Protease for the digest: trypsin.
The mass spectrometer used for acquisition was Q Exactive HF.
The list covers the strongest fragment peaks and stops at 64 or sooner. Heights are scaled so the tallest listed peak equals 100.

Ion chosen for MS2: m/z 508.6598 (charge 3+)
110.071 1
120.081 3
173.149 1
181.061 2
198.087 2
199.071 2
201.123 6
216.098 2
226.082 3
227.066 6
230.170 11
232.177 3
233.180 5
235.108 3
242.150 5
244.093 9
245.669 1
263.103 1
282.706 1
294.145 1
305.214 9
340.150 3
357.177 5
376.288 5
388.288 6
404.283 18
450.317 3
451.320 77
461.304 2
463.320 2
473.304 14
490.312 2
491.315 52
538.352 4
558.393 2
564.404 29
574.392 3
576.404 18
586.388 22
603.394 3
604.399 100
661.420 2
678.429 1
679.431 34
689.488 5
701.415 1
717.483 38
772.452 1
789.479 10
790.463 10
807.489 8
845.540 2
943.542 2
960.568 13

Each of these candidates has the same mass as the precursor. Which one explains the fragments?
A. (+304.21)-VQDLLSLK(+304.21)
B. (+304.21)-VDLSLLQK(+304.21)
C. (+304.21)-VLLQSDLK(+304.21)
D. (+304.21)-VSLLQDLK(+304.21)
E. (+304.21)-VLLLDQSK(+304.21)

(+304.21)-VSLLQDLK(+304.21), labeled D. The matched b and y ions number 5 for A, 2 for B, 7 for C, 11 for D and 3 for E.

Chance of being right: 0.99
Fragment assignments: {"b(3)": 604.399, "y(1)": 451.320, "b(2)": 491.315, "b(4)": 717.483, "y(3)": 679.431, "y(2)": 564.404, "b(3)-H2O": 586.388, "a(3)": 576.404, "b(1)": 404.283, "b(2)-H2O": 473.304, "b(6)": 960.568, "y(4)-NH3": 790.463, "y(4)-H2O": 789.479, "internal QD": 244.093, "intact tag": 305.214, "y(4)": 807.489, "internal SL": 201.123, "a(4)": 689.488, "internal LQD": 357.177, "internal LQ": 242.150, "a(1)": 376.288, "y(3)-H2O": 661.420, "b(6)-NH3": 943.542, "a(2)": 463.320, "internal QD-CO": 216.098, "b(5)": 845.540, "y(2)++": 282.706}